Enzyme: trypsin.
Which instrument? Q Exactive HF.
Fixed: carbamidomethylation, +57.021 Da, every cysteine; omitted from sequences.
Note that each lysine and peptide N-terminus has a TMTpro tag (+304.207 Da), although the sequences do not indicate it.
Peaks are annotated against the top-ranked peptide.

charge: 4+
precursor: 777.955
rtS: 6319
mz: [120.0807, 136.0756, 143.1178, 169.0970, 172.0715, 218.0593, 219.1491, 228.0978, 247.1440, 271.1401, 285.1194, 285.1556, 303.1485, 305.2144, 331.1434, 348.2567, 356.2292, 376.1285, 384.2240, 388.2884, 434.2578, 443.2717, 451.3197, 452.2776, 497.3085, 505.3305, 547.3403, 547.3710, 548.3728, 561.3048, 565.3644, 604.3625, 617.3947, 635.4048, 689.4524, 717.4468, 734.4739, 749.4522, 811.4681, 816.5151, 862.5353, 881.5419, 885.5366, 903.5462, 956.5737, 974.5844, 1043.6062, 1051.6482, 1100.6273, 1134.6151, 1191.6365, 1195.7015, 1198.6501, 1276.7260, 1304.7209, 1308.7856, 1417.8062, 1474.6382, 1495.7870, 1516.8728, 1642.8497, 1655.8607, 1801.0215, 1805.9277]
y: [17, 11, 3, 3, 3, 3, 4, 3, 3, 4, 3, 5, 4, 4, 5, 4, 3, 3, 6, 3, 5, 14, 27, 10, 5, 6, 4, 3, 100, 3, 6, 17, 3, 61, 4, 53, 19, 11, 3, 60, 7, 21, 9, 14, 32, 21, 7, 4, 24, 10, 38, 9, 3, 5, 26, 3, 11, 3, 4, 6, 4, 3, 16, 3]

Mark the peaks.
y1 +K: 451.32
y2 +P: 548.37
y3 +S: 635.40
y4 +V: 734.47
y5 +F: 881.54
y7 +GI: 1051.65
y9 +GS: 1195.70
y10 +I: 1308.79
b1 +E: 434.26
b2 +I: 547.34
b3 +G: 604.36
b4 +L: 717.45
b5 +V: 816.52
b6 +S: 903.55
b7 +A: 974.58
b8 +C: 1134.62
b9 +G: 1191.64
b10 +I: 1304.72
b11 +I: 1417.81
b12 +V: 1516.87
b15 +GNI: 1801.02
y3-H2O: 617.39
b6-H2O: 885.54
b7-H2O: 956.57
a4: 689.45
a10: 1276.73
int GN: 172.07
int CG: 218.06
int FV-CO: 219.15
int FV: 247.14
int VGN: 271.14
int GNI: 285.16
int CGI: 331.14
int SACG: 376.13
int IVGN: 384.22
imm(F): 120.08
whole tag: 305.21

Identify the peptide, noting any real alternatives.
* EIGLVSACGIIVGNIIGSGIFVSPK (very strong, 99%)

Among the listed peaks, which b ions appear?
b1, b2, b3, b4, b5, b6, b7, b8, b9, b10, b11, b12 and b15.

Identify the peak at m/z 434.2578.
The ion b1 gives the peak at m/z 434.2578; it corresponds to the first residue (E), charge 1+.

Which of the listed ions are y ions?
y1, y2, y3, y4, y5, y7, y9 and y10.